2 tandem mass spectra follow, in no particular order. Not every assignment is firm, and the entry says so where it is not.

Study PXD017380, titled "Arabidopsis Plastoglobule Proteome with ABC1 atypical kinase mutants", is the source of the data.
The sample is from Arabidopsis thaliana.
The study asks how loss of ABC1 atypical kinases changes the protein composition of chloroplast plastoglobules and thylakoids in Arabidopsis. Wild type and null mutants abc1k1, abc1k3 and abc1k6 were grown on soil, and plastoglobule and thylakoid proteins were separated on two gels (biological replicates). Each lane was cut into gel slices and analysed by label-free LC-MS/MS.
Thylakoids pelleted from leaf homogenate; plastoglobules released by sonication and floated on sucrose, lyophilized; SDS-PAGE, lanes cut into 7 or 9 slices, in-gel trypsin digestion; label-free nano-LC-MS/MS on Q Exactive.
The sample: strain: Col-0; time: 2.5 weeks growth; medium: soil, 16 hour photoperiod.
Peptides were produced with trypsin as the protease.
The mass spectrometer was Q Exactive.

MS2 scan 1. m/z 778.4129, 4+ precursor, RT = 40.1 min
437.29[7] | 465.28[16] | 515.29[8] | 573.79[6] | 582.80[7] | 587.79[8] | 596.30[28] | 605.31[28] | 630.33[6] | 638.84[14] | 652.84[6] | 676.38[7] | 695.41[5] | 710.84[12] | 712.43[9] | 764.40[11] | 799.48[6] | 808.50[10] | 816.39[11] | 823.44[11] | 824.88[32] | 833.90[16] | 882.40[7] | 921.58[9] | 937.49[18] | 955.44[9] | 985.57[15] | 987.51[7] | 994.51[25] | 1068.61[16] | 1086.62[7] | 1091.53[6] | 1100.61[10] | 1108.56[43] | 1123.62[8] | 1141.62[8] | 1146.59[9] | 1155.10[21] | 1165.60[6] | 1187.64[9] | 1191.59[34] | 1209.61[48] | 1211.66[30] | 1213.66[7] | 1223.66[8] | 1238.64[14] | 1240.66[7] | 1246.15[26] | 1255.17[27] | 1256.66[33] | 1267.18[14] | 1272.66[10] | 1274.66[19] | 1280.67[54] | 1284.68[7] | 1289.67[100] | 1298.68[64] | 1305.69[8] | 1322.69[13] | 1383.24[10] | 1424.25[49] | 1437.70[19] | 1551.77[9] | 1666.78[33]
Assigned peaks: none made
Rank 1: no peptide assigned

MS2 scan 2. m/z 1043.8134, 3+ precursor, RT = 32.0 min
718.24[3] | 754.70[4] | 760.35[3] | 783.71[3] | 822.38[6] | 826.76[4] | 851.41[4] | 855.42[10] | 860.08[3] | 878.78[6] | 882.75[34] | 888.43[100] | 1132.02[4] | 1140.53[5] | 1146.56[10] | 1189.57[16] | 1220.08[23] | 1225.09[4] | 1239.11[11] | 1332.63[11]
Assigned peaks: none made
Rank 1: unknown